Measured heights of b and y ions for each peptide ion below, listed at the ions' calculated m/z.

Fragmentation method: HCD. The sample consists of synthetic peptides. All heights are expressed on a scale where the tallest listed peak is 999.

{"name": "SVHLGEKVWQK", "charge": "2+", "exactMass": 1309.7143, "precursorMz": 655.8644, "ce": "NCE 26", "mz_values": [147.113,275.171,324.167,437.251,461.251,494.272,560.319,562.814,582.812,612.348,623.315,688.414,817.457,850.478,874.478,987.562,1036.557,1164.616], "intensity_values": [100,20,420,140,100,40,90,999,80,20,120,30,30,90,400,270,90,30], "label": ["y1","y2","b3","b4","y3","b5","y4","y9^2","b10^2","y10^2","b6","y5","y6","b8","y7","y8","b9","b10"]}

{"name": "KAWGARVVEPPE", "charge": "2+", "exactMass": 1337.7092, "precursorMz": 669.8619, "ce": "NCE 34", "mz_values": [148.060,200.139,245.113,335.693,342.166,385.227,386.219,434.761,499.283,547.809,596.335,670.378,769.447,825.446,868.515,896.484,953.505,997.558,1094.611,1139.584,1210.621], "intensity_values": [30,80,739,30,999,10,30,40,90,230,40,110,40,20,100,40,130,589,40,170,120], "label": ["y1","b2","y2","b6^2","y3","b7^2","b3","b8^2","b9^2","b10^2","b11^2","b6","b7","y7","b8","y8","y9","b9","b10","y10","y11"]}

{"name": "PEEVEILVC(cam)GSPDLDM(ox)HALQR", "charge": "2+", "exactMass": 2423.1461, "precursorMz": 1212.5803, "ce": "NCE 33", "mz_values": [175.119,227.103,303.178,356.145,416.262,455.214,487.299,584.256,624.358,697.340,771.393,807.872,810.424,886.420,909.493,999.504,1114.531,1211.584,1213.577,1298.616,1355.637,1515.668], "intensity_values": [120,330,100,969,90,619,150,999,110,749,180,30,340,40,110,120,30,240,859,40,140,130], "label": ["y1","b2","y2","b3","y3","b4","y4","b5","y5","b6","y6","y14^2","b7","y7","b8","y8","y9","y10","b11","y11","y12","y13"]}